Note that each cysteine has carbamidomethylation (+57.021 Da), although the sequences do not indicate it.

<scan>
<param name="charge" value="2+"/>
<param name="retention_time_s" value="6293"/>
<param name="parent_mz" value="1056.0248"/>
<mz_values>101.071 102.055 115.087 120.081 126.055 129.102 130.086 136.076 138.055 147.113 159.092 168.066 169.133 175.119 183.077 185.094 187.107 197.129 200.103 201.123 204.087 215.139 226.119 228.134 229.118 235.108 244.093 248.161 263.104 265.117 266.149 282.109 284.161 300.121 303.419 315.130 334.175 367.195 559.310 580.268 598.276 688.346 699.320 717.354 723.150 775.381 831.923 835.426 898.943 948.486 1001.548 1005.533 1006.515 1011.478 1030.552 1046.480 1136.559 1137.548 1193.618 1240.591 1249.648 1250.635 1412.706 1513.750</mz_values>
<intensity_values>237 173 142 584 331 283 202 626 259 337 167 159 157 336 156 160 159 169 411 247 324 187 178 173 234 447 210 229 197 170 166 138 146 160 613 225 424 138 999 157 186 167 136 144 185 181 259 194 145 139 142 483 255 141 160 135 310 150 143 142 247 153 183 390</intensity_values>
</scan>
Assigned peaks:
101.07,Q immonium
102.06,E immonium
120.08,F immonium
129.10,y1-H2O
130.09,y1-NH3
136.08,Y immonium
147.11,y1
169.13,internal-PV-CO
183.08,b2-NH3
185.09,internal-PS
187.11,internal-SV
197.13,internal-PV
200.10,b2
201.12,internal-VT
244.09,internal-QD
248.16,y2
265.12,internal-TY
266.15,internal-PSV-H2O
282.11,internal-DPS-H2O
284.16,internal-PSV
300.12,internal-DPS
315.13,b3
559.31,y5
580.27,b6-H2O
598.28,b6
688.35,y6
699.32,b7
835.43,y7
948.49,y8
1005.53,y9
1011.48,y18-H2O++
1136.56,y10
1249.65,y11
1412.71,y12
1513.75,y13
Suggested sequence: AQDPSVTYLMGLFEPVDTK
Estimated probability: 99%
Modifications: none; Elemental formula: C95H147N21O31S; Backbone bonds with an ion: 13 of 18; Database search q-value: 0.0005

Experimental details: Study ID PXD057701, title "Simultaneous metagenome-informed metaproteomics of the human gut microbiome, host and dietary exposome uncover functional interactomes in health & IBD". Organisms in this study: Homo sapiens and Mus musculus. The enzyme used for digestion was trypsin. Fragmentation type: HCD.